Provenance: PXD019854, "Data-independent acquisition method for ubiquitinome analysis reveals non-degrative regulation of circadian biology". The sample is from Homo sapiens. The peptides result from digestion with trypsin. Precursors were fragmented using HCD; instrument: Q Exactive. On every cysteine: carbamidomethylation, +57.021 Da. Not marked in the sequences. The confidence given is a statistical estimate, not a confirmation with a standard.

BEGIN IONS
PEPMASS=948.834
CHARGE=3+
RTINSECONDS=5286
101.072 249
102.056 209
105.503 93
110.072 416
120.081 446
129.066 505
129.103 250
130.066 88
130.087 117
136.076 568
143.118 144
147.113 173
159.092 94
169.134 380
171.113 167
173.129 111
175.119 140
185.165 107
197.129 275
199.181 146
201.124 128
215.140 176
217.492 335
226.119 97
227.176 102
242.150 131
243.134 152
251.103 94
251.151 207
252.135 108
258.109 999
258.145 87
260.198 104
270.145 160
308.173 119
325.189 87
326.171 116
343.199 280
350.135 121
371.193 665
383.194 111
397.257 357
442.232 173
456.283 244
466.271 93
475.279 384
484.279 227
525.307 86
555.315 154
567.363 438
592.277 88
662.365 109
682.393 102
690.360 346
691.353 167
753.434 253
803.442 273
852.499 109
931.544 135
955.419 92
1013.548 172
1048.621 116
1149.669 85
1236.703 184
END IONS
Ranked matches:
* GAEILADTFK[GG]DYAVSTVPVADGLHLK (secure, 99%)
Mods: a diglycine remnant of ubiquitin on K10
Calculated mass: 2843.4705 Da
Bond coverage: 16 of 25
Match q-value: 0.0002
Protein match: N(G),N(G)-dimethylarginine dimethylaminohydrolase 1 (DDAH1, O94760)
Protein positions: 150-175
Organism: Homo sapiens
Peak assignments: 101.072 a2; 102.056 immonium E; 110.072 immonium H; 120.081 immonium F; 129.066 b2; 129.103 y1-H2O; 130.087 y1-NH3; 136.076 immonium Y; 143.118 internal AV-CO; 147.113 y1; 169.134 internal VP-CO; 171.113 internal AV; 173.129 internal TV-CO; 197.129 internal VP; 199.181 internal IL-CO; 201.124 internal TV; 215.140 internal EI-CO; 227.176 internal IL; 243.134 internal EI; 251.151 internal LH; 258.109 b3; 258.145 internal AVS; 260.198 y2; 308.173 internal GLH; 343.199 a4; 350.135 internal DYA; 371.193 b4; 383.194 internal PVAD; 397.257 y3; 456.283 a5; 466.271 b5-H2O; 475.279 y9²⁺; 484.279 b5; 555.315 b6; 567.363 y5; 592.277 internal K[GG]DYA; 682.393 y6; 753.434 y7; 852.499 y8; 931.544 y9-H2O; 1048.621 y10; 1149.669 y11; 1236.703 y12